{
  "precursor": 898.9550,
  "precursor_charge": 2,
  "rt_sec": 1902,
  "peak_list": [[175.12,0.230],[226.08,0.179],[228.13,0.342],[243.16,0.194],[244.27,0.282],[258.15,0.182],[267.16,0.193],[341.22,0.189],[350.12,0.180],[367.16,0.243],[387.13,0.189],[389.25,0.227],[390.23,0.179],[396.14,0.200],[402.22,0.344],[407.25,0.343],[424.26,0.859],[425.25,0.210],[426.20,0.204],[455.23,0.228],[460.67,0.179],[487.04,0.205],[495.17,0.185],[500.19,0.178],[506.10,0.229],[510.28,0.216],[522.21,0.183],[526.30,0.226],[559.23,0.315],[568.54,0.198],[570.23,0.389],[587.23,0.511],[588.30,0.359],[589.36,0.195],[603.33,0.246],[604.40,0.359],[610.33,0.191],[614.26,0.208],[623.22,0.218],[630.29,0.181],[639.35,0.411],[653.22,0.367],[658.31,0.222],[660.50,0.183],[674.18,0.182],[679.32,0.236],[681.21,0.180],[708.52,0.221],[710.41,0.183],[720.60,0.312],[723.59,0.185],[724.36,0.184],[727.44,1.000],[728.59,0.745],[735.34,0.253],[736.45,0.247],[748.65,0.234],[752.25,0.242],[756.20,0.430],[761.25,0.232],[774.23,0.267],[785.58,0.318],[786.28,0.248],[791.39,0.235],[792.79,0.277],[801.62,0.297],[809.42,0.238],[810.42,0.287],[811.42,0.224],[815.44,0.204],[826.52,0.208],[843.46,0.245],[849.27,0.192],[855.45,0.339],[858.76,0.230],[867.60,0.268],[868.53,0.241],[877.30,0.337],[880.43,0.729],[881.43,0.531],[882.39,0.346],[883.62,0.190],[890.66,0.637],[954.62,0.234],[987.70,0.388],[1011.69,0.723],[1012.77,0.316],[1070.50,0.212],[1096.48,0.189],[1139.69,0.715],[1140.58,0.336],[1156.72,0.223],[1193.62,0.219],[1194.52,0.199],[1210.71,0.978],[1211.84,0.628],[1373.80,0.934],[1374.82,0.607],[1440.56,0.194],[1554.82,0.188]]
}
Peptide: [+43.0058]-NEHYAQGQVPLQTLR
Certainty: 0.70
Peaks accounted for: 175.12 y1 | 389.25 y3 | 396.14 a3 | 407.25 b3-17 | 424.26 b3 | 425.25 b3+i | 559.23 a4 | 570.23 b4-17 or y10^2 | 587.23 b4 | 630.29 a5 or y5 | 658.31 b5 | 710.41 y6-17 | 727.44 y6 | 756.20 y13^2 | 786.28 b6 | 826.52 y7 | 843.46 b7 | 954.62 y8 | 1011.69 y9 | 1012.77 y9+i | 1070.50 b9 | 1139.69 y10 | 1140.58 y10+i | 1210.71 y11 | 1211.84 y11+i | 1373.80 y12 | 1374.82 y12+i

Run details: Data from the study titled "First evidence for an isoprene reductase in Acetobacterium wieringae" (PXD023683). Sample conditions: organism: enrichment culture (Acetobacterium wieringae and Comamonas sp.); material: cells; medium: H2/bicarbonate minimal medium; treatment: no isoprene; time: 10 days. Protein digestion was performed with trypsin. The measurements used Orbitrap Fusion Lumos as the mass spectrometer and HCD for fragmentation. The fragment scans are low resolution (about ±0.5 m/z).